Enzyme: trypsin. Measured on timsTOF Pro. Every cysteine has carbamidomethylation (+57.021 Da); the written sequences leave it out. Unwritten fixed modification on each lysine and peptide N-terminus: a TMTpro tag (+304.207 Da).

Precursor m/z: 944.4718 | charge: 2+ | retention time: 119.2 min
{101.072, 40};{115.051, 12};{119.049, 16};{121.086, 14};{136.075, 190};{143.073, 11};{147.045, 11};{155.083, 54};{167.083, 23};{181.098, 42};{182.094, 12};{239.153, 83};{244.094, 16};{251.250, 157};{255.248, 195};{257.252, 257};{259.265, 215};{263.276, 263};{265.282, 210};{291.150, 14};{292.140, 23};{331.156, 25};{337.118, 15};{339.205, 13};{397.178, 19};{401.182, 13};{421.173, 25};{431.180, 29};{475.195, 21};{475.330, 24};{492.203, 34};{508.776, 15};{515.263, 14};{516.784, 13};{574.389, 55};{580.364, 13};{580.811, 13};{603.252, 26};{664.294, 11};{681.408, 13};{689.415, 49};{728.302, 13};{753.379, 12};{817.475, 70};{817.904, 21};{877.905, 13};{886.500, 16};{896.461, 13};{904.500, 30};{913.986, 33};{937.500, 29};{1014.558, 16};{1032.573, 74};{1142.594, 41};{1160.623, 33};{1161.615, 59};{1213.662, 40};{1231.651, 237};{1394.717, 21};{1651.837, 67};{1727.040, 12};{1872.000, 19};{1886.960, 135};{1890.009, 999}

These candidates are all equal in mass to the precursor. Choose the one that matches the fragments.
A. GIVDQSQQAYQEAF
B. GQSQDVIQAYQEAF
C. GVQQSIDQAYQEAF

Pick A, GIVDQSQQAYQEAF. b and y ions matched to peaks: 9 for A, 5 for B and 5 for C.

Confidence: secure, 99%
Peak assignments: Imm-Q at 101.072 | Imm-Y at 136.075 | int. YQE at 421.173 | b3 at 574.389 | b4 at 689.415 | b5 at 817.475 | b6-H2O at 886.500 | b6 at 904.500 | b7-H2O at 1014.558 | b7 at 1032.573 | b8-H2O at 1142.594 | b8 at 1160.623 | b9-H2O at 1213.662 | b9 at 1231.651 | b10 at 1394.717 | b12 at 1651.837